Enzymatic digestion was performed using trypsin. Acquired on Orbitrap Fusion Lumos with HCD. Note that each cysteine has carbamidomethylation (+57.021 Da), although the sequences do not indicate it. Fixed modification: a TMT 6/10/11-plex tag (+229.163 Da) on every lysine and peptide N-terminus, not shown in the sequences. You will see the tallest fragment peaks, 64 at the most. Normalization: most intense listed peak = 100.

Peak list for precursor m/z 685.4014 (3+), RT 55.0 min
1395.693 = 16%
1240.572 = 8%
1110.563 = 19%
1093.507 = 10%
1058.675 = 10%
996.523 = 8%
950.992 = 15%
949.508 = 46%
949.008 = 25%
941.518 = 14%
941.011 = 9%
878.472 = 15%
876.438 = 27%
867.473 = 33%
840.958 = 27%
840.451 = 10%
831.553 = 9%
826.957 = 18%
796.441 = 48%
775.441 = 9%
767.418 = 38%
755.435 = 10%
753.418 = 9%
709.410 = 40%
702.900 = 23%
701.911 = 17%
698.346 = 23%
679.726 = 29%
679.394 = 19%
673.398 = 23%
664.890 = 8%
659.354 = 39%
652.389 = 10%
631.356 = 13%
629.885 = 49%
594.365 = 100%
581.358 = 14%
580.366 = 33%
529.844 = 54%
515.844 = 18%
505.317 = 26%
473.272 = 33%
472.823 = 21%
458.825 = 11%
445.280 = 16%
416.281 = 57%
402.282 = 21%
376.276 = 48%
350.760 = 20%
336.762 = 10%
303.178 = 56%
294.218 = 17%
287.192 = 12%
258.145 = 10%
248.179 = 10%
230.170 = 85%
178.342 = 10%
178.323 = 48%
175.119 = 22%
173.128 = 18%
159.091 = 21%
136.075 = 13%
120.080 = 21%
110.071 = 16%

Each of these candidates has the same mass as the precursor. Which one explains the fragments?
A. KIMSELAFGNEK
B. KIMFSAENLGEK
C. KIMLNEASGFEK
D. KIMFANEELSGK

Best fit: C

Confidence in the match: 99%
Peak labels: {"Imm-F": 120.08, "cleaved tag": 230.17, "b1^2": 294.22, "b2^2": 350.76, "y1": 376.28, "b3^2": 416.28, "b4^2": 472.82, "y2": 505.32, "b5^2": 529.84, "b6^2": 594.37, "b7^2": 629.89, "y3": 652.39, "b8-NH3^2": 664.89, "b8^2": 673.40, "precursor-H2O^3": 679.39, "precursor-NH3^3": 679.73, "b9^2": 701.91, "y4": 709.41, "b10^2": 775.44, "y5": 796.44, "b3": 831.55, "y6": 867.47, "y7": 996.52, "b5": 1058.68, "y8": 1110.56}